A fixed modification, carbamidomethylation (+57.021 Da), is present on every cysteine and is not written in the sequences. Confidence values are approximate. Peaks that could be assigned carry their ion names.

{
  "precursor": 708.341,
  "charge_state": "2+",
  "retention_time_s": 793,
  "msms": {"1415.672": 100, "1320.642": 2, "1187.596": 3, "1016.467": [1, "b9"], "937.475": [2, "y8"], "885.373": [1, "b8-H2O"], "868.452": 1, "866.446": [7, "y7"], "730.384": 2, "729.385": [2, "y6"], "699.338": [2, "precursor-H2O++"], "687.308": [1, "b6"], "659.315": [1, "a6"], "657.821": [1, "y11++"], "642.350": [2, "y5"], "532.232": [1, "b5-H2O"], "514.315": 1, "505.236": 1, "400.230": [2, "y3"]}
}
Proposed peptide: TETFAHSELPQR
Confidence: confident
PTMs: none | Theoretical neutral mass: 1414.6841 Da | Cleavages seen: 6 of 11 | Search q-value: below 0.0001 | Protein's organism: Periconia digitata | Precursor neutral mass: 1414.667 Da | Order taken from the database: E2-F4, E8-L9, P10-R12

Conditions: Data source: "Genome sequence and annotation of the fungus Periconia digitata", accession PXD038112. Species: Periconia digitata. Sample details: strain: Y3 (CNCM I-4278); material: mycelium. Peptides were generated by digestion with trypsin. Instrument of acquisition: timsTOF Pro.